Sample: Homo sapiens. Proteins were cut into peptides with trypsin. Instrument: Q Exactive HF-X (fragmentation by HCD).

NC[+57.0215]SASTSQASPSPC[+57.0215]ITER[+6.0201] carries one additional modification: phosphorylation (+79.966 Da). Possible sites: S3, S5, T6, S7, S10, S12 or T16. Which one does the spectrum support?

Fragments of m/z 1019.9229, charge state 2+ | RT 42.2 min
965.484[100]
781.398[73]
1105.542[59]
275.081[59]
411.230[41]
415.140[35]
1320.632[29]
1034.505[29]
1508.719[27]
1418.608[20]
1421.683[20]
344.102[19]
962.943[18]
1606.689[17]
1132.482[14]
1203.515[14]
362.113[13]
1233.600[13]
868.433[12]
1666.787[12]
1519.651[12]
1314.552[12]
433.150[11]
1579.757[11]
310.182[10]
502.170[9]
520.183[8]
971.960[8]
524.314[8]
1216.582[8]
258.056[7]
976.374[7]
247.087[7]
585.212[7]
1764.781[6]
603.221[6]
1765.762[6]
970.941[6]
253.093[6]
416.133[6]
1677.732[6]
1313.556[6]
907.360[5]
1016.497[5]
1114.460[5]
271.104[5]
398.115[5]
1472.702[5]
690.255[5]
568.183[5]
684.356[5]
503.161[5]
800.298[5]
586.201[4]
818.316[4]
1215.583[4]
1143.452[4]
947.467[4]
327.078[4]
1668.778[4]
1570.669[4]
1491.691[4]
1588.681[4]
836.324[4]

Site: S10. Peptide: NC[+57.0215]SASTSQAS[+79.9663]PSPC[+57.0215]ITER[+6.0201]. y7 at 868.433 and y8 at 965.484: consistent with S10, not with S12. Supporting ion data: b9 at 907.360, y9 at 1132.482 and y10 at 1203.515. Fit: S10, not S7. S10 accounts for y9 at 1132.482, y10 at 1203.515 and y12 at 1418.608, which T6 cannot do.

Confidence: 0.99
Fragment assignments:
310.182,y2
411.230,y3
524.314,y4
781.398,y6
868.433,y7
965.484,y8
1132.482,y9
1203.515,y10
1418.608,y12
1519.651,y13
1606.689,y14
1677.732,y15
275.081,b2
362.113,b3
433.150,b4
520.183,b5
836.324,b8
907.360,b9
947.467,y8-H2O
1034.505,y9-H3PO4
1105.542,y10-H3PO4
1233.600,y11-H3PO4
1313.556,y11-H2O
1314.552,y11-NH3
1320.632,y12-H3PO4
1421.683,y13-H3PO4
1508.719,y14-H3PO4
1588.681,y14-H2O
1579.757,y15-H3PO4
1666.787,y16-H3PO4
258.056,b2-NH3
344.102,b3-H2O
415.140,b4-H2O
502.170,b5-H2O
503.161,b5-NH3
603.221,b6-H2O
690.255,b7-H2O
818.316,b8-H2O
976.374,b10-H3PO4
247.087,a2
970.941,parent-H3PO4++